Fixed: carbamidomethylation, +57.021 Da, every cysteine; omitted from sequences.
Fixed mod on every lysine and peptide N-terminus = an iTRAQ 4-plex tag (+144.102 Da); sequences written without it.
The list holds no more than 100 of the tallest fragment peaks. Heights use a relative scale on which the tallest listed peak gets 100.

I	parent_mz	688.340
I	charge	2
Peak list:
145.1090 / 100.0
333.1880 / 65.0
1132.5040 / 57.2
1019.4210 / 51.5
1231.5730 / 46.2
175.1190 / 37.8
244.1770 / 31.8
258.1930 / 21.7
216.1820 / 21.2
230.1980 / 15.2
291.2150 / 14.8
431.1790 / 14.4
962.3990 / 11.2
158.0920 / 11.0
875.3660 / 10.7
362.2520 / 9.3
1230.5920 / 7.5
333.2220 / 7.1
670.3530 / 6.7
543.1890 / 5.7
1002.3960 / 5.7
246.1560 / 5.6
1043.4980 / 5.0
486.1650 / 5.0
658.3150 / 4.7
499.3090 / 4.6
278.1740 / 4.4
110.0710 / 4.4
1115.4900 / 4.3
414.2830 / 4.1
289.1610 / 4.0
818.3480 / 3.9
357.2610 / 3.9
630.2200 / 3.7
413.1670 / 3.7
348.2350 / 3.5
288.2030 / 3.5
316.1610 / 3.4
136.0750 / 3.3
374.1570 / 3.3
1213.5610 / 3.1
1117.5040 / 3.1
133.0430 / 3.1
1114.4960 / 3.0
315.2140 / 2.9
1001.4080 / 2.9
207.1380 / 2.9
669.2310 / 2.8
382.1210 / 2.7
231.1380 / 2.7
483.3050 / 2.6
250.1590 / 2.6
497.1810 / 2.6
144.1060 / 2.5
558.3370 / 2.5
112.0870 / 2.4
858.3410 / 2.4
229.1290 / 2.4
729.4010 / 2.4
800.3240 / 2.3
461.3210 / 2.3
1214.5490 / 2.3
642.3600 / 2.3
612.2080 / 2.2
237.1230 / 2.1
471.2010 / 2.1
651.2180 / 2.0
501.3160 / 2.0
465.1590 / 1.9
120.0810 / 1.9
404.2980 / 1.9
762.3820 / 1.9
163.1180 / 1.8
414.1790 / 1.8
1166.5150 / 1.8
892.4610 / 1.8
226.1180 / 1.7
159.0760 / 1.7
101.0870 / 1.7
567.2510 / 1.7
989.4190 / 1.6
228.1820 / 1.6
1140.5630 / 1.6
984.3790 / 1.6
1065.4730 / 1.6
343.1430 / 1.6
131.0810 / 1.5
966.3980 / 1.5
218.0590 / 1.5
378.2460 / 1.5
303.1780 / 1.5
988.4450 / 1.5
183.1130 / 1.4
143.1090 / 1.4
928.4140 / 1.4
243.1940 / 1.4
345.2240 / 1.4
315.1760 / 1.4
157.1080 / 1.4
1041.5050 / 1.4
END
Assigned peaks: immonium R-NH3 (112.0870), SA-CO internal (131.0810), immonium C(cam) (133.0430), tag ion (145.1090), y1-H2O (157.1080), y1-NH3 (158.0920), SA internal (159.0760), y1 (175.1190), a1 (216.1820), GC internal (218.0590), y2-NH3 (229.1290), b1 (244.1770), y2 (246.1560), y3-H2O (315.1760), y3-NH3 (316.1610), y3 (333.1880), b2 (357.2610), N(-nh3)LDS internal (413.1670), b3 (414.2830), b4-H2O (483.3050), CN(-nh3)LD internal (486.1650), b4 (501.3160), b5 (558.3370), y6 (658.3150), y7 (818.3480), y8-NH3 (858.3410), y8 (875.3660), y9 (962.3990), y10-H2O (1001.4080), y10-NH3 (1002.3960), y10 (1019.4210), b9 (1043.4980), y11-H2O (1114.4960), y11 (1132.5040)
Best hit: VIGSGCN(-nh3)LDSAR (70%)
Observed mass: 1374.665 Da

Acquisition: Organism(s): Mus musculus. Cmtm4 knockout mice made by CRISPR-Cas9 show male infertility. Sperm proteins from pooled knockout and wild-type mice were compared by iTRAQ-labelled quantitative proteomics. The sample: material: sperm; itraq mix: Cmtm4 knockout and wild type. Digest: trypsin. MS instrument: Q Exactive.